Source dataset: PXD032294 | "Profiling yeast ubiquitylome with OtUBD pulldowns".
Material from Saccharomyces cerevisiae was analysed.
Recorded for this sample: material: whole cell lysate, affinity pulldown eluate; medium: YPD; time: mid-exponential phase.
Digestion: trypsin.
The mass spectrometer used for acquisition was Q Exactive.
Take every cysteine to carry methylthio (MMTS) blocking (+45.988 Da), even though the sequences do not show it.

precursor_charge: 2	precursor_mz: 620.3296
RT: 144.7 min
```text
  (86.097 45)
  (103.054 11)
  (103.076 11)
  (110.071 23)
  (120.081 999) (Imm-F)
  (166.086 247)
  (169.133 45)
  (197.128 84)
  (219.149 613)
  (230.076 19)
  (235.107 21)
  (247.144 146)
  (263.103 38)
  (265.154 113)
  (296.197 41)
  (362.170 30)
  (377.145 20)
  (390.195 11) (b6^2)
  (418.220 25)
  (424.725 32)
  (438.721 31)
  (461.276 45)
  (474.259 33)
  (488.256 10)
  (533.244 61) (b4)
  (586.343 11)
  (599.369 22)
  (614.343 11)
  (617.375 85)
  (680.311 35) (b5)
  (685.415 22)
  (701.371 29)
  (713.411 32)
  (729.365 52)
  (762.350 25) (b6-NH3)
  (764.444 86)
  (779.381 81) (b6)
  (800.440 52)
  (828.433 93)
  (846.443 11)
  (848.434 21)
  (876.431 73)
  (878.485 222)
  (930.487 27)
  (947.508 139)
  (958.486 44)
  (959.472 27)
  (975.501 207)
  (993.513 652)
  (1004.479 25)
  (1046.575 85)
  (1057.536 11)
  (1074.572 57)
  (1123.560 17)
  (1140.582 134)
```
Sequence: (ac)-M(ox)SKQFVRSAK (confidence 80%)